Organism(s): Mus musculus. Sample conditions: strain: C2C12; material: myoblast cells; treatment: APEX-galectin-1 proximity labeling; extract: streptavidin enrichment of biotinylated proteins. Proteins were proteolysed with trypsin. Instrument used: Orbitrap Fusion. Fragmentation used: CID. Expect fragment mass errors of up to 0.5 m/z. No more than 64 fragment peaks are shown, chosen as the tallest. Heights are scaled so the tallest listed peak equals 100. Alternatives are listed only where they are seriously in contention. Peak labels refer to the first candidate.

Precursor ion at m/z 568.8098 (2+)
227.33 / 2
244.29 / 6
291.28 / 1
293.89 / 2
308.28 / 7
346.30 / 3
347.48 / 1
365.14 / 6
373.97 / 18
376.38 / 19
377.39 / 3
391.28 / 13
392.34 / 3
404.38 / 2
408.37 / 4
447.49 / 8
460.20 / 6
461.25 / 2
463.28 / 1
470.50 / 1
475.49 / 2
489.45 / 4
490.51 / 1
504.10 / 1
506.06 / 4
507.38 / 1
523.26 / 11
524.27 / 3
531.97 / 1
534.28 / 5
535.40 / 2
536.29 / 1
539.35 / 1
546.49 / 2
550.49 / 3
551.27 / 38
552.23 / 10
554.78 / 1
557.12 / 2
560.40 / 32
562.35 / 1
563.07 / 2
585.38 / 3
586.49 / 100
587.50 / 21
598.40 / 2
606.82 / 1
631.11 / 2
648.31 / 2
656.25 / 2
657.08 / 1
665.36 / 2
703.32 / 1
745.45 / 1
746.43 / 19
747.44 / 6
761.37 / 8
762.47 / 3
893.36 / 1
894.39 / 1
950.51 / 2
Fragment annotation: 376.38 -> y1 | 489.45 -> y2 | 586.49 -> y3 | 746.43 -> y4 | 373.97 -> y4^2+ | 447.49 -> y5^2+ | 950.51 -> y6 | 244.29 -> b2 | 391.28 -> b3 | 551.27 -> b4 | 761.37 -> b6 | 534.28 -> b4-17 | 523.26 -> a4 | 377.39 -> y1 13C | 392.34 -> b3 13C | 490.51 -> y2 13C | 535.40 -> b4-17 13C | 552.23 -> b4 13C | 587.50 -> y3 13C | 747.44 -> y4 13C | 762.47 -> b6 13C
Proposed peptide: WGFC[Carbamidomethyl]PIK[TMT6plex] (prob. 99%)
Modifications: carbamidomethylation on C4 and a TMT 6/10/11-plex tag on K7 | Chemical formula: C52[13C]4H82N11[15N]O11S | Explained intensity: 72% | Backbone bonds with an ion: 6 of 6 | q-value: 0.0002 | Protein: C-type mannose receptor 2 (Mrc2, Q64449) | Neutral mass: 1135.605 Da | Residues the ladder does not order: none